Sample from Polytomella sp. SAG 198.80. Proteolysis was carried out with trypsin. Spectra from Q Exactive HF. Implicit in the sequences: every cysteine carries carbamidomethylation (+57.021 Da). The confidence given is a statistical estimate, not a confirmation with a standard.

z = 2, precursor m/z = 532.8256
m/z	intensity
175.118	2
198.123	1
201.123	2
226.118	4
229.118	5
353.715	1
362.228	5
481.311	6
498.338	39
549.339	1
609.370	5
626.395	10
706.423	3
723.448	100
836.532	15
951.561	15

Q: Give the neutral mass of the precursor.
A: Result 1063.637 Da; calc: (m/z − 1.00728) × 2.

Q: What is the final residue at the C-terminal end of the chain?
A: R, arginine.

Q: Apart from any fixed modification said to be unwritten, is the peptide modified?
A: No, there is none to report.

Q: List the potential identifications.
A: LDLPQPLLR
Conf.: very high, 99%
Not ruled out: none found

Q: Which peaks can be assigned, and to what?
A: 175.118: y1, 198.123: internal PQ-28, 201.123: a2, 226.118: internal PQ, 229.118: b2, 353.715: y6-17^2+, 362.228: y6^2+, 481.311: y4-17, 498.338: y4, 549.339: internal PQPLL, 609.370: y5-17, 626.395: y5, 706.423: y6-17, 723.448: y6, 836.532: y7, 951.561: y8

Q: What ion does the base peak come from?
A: Peak at m/z 723.448, assigned y6: the last 6 residues (PQPLLR), charge 1+.

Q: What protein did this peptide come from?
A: Glutamine amidotransferase type-2 domain-containing protein (PPAR00522_LOCUS19650, A0A7S0VRE8, Polytomella parva), residues 664 to 672; it is shared, with other genes numbering 2.

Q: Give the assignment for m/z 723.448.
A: The ion at m/z 723.448 is y6, corresponding to the last 6 residues (PQPLLR), charge 1+.

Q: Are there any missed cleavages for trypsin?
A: No.